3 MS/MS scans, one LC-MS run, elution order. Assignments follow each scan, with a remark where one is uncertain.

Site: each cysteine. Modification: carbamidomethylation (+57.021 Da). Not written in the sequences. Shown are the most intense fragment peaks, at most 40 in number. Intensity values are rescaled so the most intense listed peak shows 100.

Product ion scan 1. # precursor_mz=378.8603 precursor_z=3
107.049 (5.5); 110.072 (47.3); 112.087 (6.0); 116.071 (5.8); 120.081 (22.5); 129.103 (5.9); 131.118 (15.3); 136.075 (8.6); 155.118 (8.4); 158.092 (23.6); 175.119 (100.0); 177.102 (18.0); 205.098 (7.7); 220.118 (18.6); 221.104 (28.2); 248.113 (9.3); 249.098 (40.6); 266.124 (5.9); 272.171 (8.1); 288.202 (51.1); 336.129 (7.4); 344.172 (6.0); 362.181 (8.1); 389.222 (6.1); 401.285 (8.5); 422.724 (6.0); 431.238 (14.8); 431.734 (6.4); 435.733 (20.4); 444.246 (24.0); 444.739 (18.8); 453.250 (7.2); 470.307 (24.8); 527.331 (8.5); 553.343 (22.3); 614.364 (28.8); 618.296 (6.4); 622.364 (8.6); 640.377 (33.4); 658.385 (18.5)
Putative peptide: none found

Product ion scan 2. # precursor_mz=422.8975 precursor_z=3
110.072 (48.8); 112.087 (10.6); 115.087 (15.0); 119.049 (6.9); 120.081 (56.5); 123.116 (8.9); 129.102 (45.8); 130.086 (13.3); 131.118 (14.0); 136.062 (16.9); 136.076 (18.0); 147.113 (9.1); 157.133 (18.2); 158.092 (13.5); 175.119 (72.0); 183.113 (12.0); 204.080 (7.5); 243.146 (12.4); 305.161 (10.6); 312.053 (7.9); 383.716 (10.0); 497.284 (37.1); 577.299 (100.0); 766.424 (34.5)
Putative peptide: ICARPFTVFR - probable
Assignments:
110.072 (48.8) unknown; 112.087 (10.6) imm(R-NH3); 115.087 (15.0) unknown; 119.049 (6.9) unknown; 120.081 (56.5) imm(F); 123.116 (8.9) unknown; 129.102 (45.8) unknown; 130.086 (13.3) unknown; 131.118 (14.0) unknown; 136.062 (16.9) unknown; 136.076 (18.0) unknown; 147.113 (9.1) unknown; 157.133 (18.2) unknown; 158.092 (13.5) y1-NH3; 175.119 (72.0) y1; 183.113 (12.0) unknown; 204.080 (7.5) unknown; 243.146 (12.4) unknown; 305.161 (10.6) y2-NH3; 312.053 (7.9) unknown; 383.716 (10.0) y6++; 497.284 (37.1) y8++; 577.299 (100.0) y9++; 766.424 (34.5) y6

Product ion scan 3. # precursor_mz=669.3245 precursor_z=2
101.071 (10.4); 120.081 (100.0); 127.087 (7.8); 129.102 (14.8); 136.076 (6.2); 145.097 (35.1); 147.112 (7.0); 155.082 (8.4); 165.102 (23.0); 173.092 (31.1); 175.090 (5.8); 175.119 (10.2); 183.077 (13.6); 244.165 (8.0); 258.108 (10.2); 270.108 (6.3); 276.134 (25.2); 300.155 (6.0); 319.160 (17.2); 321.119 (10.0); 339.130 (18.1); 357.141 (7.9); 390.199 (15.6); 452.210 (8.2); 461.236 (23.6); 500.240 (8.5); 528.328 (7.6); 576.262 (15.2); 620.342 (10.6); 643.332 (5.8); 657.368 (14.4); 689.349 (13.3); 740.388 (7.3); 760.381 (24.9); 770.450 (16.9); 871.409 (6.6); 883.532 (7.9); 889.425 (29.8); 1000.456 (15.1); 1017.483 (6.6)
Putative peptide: TAFQEALDAAGDK picked at isotope +1 - probable
Assignments:
101.071 (10.4) imm(Q); 120.081 (100.0) imm(F); 127.087 (7.8) unknown; 129.102 (14.8) y1-H2O; 136.076 (6.2) unknown; 145.097 (35.1) a2; 147.112 (7.0) y1; 155.082 (8.4) b2-H2O; 165.102 (23.0) unknown; 173.092 (31.1) b2; 175.090 (5.8) unknown; 175.119 (10.2) unknown; 183.077 (13.6) unknown; 244.165 (8.0) unknown; 258.108 (10.2) int. QE; 270.108 (6.3) unknown; 276.134 (25.2) int. FQ; 300.155 (6.0) int. ALD; 319.160 (17.2) y3; 321.119 (10.0) unknown; 339.130 (18.1) unknown; 357.141 (7.9) unknown; 390.199 (15.6) y4; 452.210 (8.2) unknown; 461.236 (23.6) y5; 500.240 (8.5) y10-H2O++; 528.328 (7.6) unknown; 576.262 (15.2) y6; 620.342 (10.6) unknown; 643.332 (5.8) unknown; 657.368 (14.4) unknown; 689.349 (13.3) y7; 740.388 (7.3) unknown; 760.381 (24.9) y8; 770.450 (16.9) unknown; 871.409 (6.6) y9-H2O; 883.532 (7.9) unknown; 889.425 (29.8) y9; 1000.456 (15.1) unknown; 1017.483 (6.6) y10

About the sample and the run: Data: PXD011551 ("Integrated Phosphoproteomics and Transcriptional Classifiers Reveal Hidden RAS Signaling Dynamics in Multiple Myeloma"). Sampled organism(s): Homo sapiens. Sample conditions: health: multiple myeloma; strain: AMO-1; extract: phosphopeptide enrichment (Fe3+-IMAC). Proteolysis was carried out with trypsin. Acquisition: HCD on Q Exactive Plus.